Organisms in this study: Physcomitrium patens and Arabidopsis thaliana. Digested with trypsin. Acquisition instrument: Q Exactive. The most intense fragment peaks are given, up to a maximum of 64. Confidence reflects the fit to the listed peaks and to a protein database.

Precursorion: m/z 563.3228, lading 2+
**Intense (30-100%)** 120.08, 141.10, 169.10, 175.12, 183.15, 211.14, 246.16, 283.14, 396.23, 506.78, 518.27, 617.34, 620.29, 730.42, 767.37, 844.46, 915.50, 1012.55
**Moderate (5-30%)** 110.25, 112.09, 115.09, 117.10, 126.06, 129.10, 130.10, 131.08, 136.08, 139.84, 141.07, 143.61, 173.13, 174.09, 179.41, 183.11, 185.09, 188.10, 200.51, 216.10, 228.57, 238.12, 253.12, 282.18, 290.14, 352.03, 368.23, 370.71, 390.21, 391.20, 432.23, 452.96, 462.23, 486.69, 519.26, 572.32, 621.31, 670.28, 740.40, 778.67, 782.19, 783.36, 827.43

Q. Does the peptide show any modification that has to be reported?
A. No, nothing to report.

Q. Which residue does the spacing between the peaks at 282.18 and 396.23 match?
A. That is a gap of 114.05, so it matches asparagine (N) (residue mass 114.04).

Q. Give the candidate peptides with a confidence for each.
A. LPANLVQSQR 99%

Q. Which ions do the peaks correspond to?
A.
immonium R-NH3	112.09
internal PA-CO	141.10
internal PA	169.10
y1	175.12
a2	183.15
internal QS-CO	188.10
b2	211.14
internal QS	216.10
b3	282.18
internal PAN	283.14
a4	368.23
y3	390.21
b4	396.23
y9++	506.78
y4	518.27
y5	617.34
y6	730.42
y7-NH3	827.43
y7	844.46
y8	915.50
y9	1012.55

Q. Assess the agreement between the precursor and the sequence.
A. A theoretical m/z of 563.3224 puts the error at +0.7 ppm.

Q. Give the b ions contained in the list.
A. b2, b3 and b4.

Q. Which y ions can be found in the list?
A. y1, y3, y4, y5, y6, y7, y8 and y9.

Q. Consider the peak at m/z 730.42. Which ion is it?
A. It is y6 at m/z 730.42: the last 6 residues (LVQSQR), charge 1+.